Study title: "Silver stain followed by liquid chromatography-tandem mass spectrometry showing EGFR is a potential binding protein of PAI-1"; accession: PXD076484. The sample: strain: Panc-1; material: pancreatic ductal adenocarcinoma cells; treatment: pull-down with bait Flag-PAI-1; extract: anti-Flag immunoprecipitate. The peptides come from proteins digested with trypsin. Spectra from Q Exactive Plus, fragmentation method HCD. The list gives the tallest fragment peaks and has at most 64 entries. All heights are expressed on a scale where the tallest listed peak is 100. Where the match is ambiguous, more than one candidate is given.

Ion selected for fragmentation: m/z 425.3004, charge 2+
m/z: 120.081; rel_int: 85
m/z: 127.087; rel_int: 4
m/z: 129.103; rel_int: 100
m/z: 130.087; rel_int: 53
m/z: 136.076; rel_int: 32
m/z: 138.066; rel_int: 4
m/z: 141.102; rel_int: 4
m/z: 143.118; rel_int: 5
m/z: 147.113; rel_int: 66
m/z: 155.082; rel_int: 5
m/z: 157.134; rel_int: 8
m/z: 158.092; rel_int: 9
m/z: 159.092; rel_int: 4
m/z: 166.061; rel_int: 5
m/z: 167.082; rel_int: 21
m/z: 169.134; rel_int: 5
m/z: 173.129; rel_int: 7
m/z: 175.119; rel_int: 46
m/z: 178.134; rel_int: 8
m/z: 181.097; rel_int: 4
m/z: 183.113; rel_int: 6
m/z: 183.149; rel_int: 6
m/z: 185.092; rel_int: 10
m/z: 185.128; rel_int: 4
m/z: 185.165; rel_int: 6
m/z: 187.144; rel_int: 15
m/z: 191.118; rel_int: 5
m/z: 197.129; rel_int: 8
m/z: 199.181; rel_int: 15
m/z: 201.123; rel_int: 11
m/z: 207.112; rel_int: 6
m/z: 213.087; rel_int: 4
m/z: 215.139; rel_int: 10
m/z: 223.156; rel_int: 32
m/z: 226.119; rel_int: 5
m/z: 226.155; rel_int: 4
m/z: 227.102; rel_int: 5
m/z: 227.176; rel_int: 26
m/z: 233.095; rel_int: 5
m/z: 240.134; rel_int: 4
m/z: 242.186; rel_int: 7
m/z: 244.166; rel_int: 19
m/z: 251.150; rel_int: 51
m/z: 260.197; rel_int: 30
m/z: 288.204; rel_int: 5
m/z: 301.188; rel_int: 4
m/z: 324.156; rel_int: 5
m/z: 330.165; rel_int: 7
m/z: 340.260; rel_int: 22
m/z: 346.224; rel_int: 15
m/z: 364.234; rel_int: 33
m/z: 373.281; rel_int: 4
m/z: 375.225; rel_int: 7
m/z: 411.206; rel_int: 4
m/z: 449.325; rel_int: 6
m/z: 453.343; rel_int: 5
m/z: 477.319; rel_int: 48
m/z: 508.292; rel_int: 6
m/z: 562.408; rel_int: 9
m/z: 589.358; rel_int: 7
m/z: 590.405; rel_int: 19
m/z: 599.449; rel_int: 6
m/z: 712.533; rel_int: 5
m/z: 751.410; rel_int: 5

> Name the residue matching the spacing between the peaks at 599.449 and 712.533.
The two peaks differ by 113.084; this matches leucine or isoleucine (L/I), residue mass 113.084.

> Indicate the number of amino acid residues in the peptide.
Residues: 7.

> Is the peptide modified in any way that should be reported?
No, there is none to report.

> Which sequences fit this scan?
HLILLIK, confident, 99%

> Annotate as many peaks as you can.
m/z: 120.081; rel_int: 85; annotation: ?
m/z: 127.087; rel_int: 4; annotation: ?
m/z: 129.103; rel_int: 100; annotation: y1-H2O
m/z: 130.087; rel_int: 53; annotation: y1-NH3
m/z: 136.076; rel_int: 32; annotation: ?
m/z: 138.066; rel_int: 4; annotation: ?
m/z: 141.102; rel_int: 4; annotation: ?
m/z: 143.118; rel_int: 5; annotation: ?
m/z: 147.113; rel_int: 66; annotation: y1
m/z: 155.082; rel_int: 5; annotation: ?
m/z: 157.134; rel_int: 8; annotation: ?
m/z: 158.092; rel_int: 9; annotation: ?
m/z: 159.092; rel_int: 4; annotation: ?
m/z: 166.061; rel_int: 5; annotation: ?
m/z: 167.082; rel_int: 21; annotation: ?
m/z: 169.134; rel_int: 5; annotation: ?
m/z: 173.129; rel_int: 7; annotation: ?
m/z: 175.119; rel_int: 46; annotation: ?
m/z: 178.134; rel_int: 8; annotation: ?
m/z: 181.097; rel_int: 4; annotation: ?
m/z: 183.113; rel_int: 6; annotation: ?
m/z: 183.149; rel_int: 6; annotation: ?
m/z: 185.092; rel_int: 10; annotation: ?
m/z: 185.128; rel_int: 4; annotation: ?
m/z: 185.165; rel_int: 6; annotation: ?
m/z: 187.144; rel_int: 15; annotation: ?
m/z: 191.118; rel_int: 5; annotation: ?
m/z: 197.129; rel_int: 8; annotation: ?
m/z: 199.181; rel_int: 15; annotation: ?
m/z: 201.123; rel_int: 11; annotation: ?
m/z: 207.112; rel_int: 6; annotation: ?
m/z: 213.087; rel_int: 4; annotation: ?
m/z: 215.139; rel_int: 10; annotation: ?
m/z: 223.156; rel_int: 32; annotation: a2
m/z: 226.119; rel_int: 5; annotation: ?
m/z: 226.155; rel_int: 4; annotation: ?
m/z: 227.102; rel_int: 5; annotation: ?
m/z: 227.176; rel_int: 26; annotation: ?
m/z: 233.095; rel_int: 5; annotation: ?
m/z: 240.134; rel_int: 4; annotation: ?
m/z: 242.186; rel_int: 7; annotation: y2-H2O
m/z: 244.166; rel_int: 19; annotation: ?
m/z: 251.150; rel_int: 51; annotation: b2
m/z: 260.197; rel_int: 30; annotation: y2
m/z: 288.204; rel_int: 5; annotation: ?
m/z: 301.188; rel_int: 4; annotation: ?
m/z: 324.156; rel_int: 5; annotation: ?
m/z: 330.165; rel_int: 7; annotation: ?
m/z: 340.260; rel_int: 22; annotation: LIL internal
m/z: 346.224; rel_int: 15; annotation: b3-H2O
m/z: 364.234; rel_int: 33; annotation: b3
m/z: 373.281; rel_int: 4; annotation: y3
m/z: 375.225; rel_int: 7; annotation: ?
m/z: 411.206; rel_int: 4; annotation: ?
m/z: 449.325; rel_int: 6; annotation: a4
m/z: 453.343; rel_int: 5; annotation: LILL internal
m/z: 477.319; rel_int: 48; annotation: b4
m/z: 508.292; rel_int: 6; annotation: ?
m/z: 562.408; rel_int: 9; annotation: a5
m/z: 589.358; rel_int: 7; annotation: ?
m/z: 590.405; rel_int: 19; annotation: b5
m/z: 599.449; rel_int: 6; annotation: y5
m/z: 712.533; rel_int: 5; annotation: y6
m/z: 751.410; rel_int: 5; annotation: ?

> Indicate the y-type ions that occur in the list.
y1, y2, y3, y5 and y6.

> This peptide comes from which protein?
E3 ubiquitin-protein ligase UBR4 (UBR4, Q5T4S7), residues 128 to 134.

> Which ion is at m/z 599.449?
m/z 599.449, ion y5, the last 5 residues (ILLIK), charge 1+.